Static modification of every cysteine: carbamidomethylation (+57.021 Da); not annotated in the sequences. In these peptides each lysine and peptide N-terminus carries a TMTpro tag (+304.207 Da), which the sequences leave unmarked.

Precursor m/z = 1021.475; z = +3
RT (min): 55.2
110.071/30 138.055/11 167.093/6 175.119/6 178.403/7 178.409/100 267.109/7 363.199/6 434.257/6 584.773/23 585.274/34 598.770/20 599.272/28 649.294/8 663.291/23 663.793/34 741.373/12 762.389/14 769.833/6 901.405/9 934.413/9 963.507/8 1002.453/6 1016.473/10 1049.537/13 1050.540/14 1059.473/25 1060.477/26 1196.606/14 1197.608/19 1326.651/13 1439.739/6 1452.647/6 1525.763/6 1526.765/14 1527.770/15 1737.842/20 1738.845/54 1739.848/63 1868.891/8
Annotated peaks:
110.071 immonium H
175.119 y1
363.199 y3
434.257 b1
598.770 b8++
599.272 b8++ iso1
663.291 b9++
663.793 b9++ iso1
741.373 b4
762.389 y7
901.405 b5
1002.453 b6
1049.537 y10
1050.540 y10 iso1
1059.473 b7
1060.477 b7 iso1
1196.606 y11
1197.608 y11 iso1
1525.763 y14
1737.842 y16
Candidates, best first:
  ESGYCTGHEPDSLEFSTVGGWVSTR	99%
Chemical formula: C126[13C]7H197N33[15N]2O46S
Explained intensity: 45%
Source protein: Alkyldihydroxyacetonephosphate synthase, peroxisomal (AGPS, O00116)
Protein's organism: Homo sapiens
Neutral mass: 3061.403 Da

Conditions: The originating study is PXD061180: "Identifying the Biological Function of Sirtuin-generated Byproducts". Sample: Homo sapiens. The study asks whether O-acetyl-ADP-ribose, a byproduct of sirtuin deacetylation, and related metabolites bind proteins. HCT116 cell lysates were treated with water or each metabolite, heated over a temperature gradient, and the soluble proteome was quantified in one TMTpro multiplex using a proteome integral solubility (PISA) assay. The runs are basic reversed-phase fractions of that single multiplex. Experimental condition: strain: HCT116; material: cell lysate; extract: soluble fraction after 48-58 °C heat gradient; multiplexed treatments: water control, O-acetyl-ADP-ribose, ADP-ribose, nicotinamide, NAD, AMP (1 mM each). The proteins underwent trypsin digestion. Mass spectrometer Orbitrap Fusion Lumos, fragmentation HCD.